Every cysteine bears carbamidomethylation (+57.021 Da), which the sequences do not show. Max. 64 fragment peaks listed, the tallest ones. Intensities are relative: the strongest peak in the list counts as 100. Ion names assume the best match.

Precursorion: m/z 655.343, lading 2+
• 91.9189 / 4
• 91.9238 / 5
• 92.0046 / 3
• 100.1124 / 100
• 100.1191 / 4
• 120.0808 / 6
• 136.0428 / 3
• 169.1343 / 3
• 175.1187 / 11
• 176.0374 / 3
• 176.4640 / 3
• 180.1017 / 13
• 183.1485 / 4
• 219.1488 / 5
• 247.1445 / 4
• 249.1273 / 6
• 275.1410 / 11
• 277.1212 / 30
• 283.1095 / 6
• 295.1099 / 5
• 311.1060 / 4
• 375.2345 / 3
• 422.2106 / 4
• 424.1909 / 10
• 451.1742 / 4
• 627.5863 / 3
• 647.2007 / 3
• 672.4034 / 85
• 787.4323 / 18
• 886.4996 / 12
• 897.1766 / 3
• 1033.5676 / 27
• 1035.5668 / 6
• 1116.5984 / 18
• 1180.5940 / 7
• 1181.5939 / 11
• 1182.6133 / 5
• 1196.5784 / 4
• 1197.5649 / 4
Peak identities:
- 175.1187: y1 +R
- 375.2345: y3 +TV
- 672.4034: y6 +PSL
- 787.4323: y7 +D
- 886.4996: y8 +V
- 1033.5676: y9 +F
- 277.1212: b2 +IM(diox)
- 424.1909: b3 +F
- 249.1273: a2
- 219.1488: internal FV-28
- 247.1445: internal FV
- 283.1095: internal M(diox)F-28
- 311.1060: internal M(diox)F
- 120.0808: immonium F
Likeliest peptide: IM(diox)FVDPSLTVR (highly likely, 90%)
Theoretical neutral mass: 1308.6748 Da
Matched intensity: 49%
Backbone bonds with an ion: 6 of 10
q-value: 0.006
Residues the ladder does not order: I1-M2, P6-L8, T9-V10

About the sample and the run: The sample under study is from Homo sapiens. Conditions of this sample: material: cell line lysate, R-catcher-enriched proteins; treatment: R-catcher pull-down (N-terminal arginylation binder); extract: whole-protein tryptic digest, high-pH RPLC fractionated; fraction: high-pH fraction 08. The protease used was trypsin. Spectra were recorded on Q Exactive using HCD fragmentation.